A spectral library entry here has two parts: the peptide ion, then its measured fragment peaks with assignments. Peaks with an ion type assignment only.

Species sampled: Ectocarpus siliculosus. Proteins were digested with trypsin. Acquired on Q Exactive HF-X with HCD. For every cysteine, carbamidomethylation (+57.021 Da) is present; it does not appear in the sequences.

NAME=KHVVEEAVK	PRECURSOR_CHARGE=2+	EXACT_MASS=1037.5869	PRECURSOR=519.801
72.081 [17] "imm. V"
84.081 [57] "imm. K-NH3"
101.108 [7] "a1"
102.055 [19] "imm. E"
110.072 [37] "imm. H"
129.102 [100] "y1-H2O"
130.087 [26] "y1-NH3"
147.113 [58] "y1"
246.181 [12] "y2"
266.161 [16] "b2"
317.218 [9] "y3"
455.753 [89] "y8^2"
575.302 [7] "y5"
674.373 [26] "y6"
773.441 [38] "y7"
793.423 [10] "b7"
910.495 [13] "y8"
ID confidence: 0.99

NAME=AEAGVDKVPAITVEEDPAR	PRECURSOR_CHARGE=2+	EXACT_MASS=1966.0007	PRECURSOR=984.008
173.092 [1] "a2"
175.119 [4] "y1"
201.087 [5] "b2"
228.134 [2] "int(AGV)"
244.129 [7] "a3"
272.124 [4] "b3"
326.179 [2] "y3-NH3"
329.144 [10] "b4"
343.160 [8] "int(AGVD)"
343.207 [44] "y3"
357.177 [2] "int(EAGV)"
400.218 [11] "a5"
410.204 [1] "b5-H2O"
428.213 [11] "b5"
458.235 [3] "y4"
525.227 [1] "b6-H2O"
543.239 [8] "b6"
587.276 [3] "y5"
599.307 [2] "y11^2"
653.323 [2] "b7-H2O"
671.334 [11] "b7"
712.891 [2] "y13^2"
716.321 [2] "y6"
742.408 [6] "a8"
752.393 [12] "b8-H2O"
770.402 [53] "b8"
815.388 [2] "y7"
848.449 [1] "y16^2"
867.457 [1] "b9"
883.967 [5] "y17^2"
916.436 [7] "y8"
938.492 [1] "b10"
974.994 [3] "p-H2O^2"
975.501 [3] "p-NH3^2"
1029.518 [3] "y9"
1051.578 [2] "b11"
1100.557 [3] "y10"
1180.584 [1] "y11-NH3"
1197.610 [100] "y11"
1296.678 [17] "y12"
1424.767 [5] "y13"
1539.801 [8] "y14"
1624.809 [6] "b16"
ID confidence: 0.99

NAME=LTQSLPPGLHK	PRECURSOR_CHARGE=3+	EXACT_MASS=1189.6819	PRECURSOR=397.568
84.045 [6] "imm. Q-NH3"
84.081 [10] "imm. K-NH3"
86.097 [100] "imm. L/I"
101.072 [7] "imm. Q"
110.072 [10] "imm. H"
129.103 [22] "y1-H2O"
130.087 [7] "y1-NH3"
147.113 [18] "y1"
187.145 [11] "a2"
197.128 [5] "b2-H2O"
215.142 [5] "b2"
266.161 [5] "y2-H2O"
284.172 [8] "y2"
324.695 [11] "y6^2"
405.223 [6] "int(PGLH)"
412.219 [8] "b4-H2O"
430.231 [5] "b4"
454.277 [4] "y4"
551.331 [22] "y5"
648.384 [21] "y6"
ID confidence: 0.99